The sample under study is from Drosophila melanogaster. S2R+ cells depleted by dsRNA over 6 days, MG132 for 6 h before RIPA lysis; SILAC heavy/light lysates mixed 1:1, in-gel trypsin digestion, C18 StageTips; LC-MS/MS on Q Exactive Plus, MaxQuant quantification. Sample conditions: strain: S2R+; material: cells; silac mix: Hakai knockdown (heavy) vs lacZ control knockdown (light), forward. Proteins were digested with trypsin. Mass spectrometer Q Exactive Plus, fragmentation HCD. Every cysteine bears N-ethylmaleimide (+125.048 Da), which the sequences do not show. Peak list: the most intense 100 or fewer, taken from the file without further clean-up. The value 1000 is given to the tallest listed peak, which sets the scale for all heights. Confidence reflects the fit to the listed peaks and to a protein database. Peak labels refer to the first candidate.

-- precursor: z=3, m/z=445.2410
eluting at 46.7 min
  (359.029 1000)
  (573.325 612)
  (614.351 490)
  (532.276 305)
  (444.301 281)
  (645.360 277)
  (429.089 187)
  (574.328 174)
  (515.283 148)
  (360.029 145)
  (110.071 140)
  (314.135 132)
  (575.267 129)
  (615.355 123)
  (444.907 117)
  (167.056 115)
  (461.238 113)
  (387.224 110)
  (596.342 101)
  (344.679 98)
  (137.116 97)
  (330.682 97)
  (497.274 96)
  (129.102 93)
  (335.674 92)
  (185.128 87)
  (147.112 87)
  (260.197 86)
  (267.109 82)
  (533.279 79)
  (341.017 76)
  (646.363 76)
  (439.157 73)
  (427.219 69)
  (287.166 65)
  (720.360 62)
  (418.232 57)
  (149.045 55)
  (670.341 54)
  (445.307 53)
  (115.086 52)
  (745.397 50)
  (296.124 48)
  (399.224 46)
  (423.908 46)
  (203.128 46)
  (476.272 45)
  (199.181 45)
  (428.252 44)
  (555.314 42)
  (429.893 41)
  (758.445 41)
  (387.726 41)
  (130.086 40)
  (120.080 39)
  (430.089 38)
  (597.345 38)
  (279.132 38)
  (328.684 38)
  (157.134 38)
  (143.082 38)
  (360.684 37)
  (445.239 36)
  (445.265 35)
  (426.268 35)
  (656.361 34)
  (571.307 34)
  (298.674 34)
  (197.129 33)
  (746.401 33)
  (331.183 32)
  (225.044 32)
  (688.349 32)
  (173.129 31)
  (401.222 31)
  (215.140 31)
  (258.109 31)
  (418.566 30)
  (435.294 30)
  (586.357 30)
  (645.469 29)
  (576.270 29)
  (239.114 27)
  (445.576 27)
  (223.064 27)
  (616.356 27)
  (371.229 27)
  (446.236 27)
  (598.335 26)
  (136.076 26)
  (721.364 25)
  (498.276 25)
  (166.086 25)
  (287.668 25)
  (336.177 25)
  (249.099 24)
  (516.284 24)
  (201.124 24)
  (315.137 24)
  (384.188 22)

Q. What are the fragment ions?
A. 129.102 is y1-H2O, 130.086 is y1-NH3, 147.112 is y1, 260.197 is y2, 287.166 is y5++, 287.668 is y5++ isotope, 296.124 is internal PSE-H2O, 298.674 is b6-H2O++, 314.135 is internal PSE, 315.137 is internal PSE isotope, 328.684 is y6-CH4SO++, 360.684 is y6++, 371.229 is y3-H2O, 423.908 is precursor-CH4SO+++, 427.219 is internal PSEI, 428.252 is b4, 445.239 is precursor+++, 445.576 is precursor+++ isotope, 476.272 is y4, 497.274 is b5-H2O, 498.276 is b5-H2O isotope, 515.283 is b5, 516.284 is b5 isotope, 555.314 is y5-H2O, 573.325 is y5, 574.328 is y5 isotope, 586.357 is a6, 596.342 is b6-H2O, 597.345 is b6-H2O isotope, 614.351 is b6, 615.355 is b6 isotope, 616.356 is b6 2nd isotope, 656.361 is y6-CH4SO, 720.360 is y6, 721.364 is y6 isotope

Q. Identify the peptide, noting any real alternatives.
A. KGELSVM[Oxidation]PSEIK (confidence 99%)

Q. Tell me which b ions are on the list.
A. b4, b5 and b6.

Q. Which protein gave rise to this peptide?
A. Lysine--tRNA ligase (Aats-lys-RC, G7H7Z0), residues 209 to 220 (other genes whose proteins hold it: 1).

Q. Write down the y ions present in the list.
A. y1, y2, y4, y5 and y6.

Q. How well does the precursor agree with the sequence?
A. Referenced to the computed m/z of 445.2392, the error is +3.9 ppm.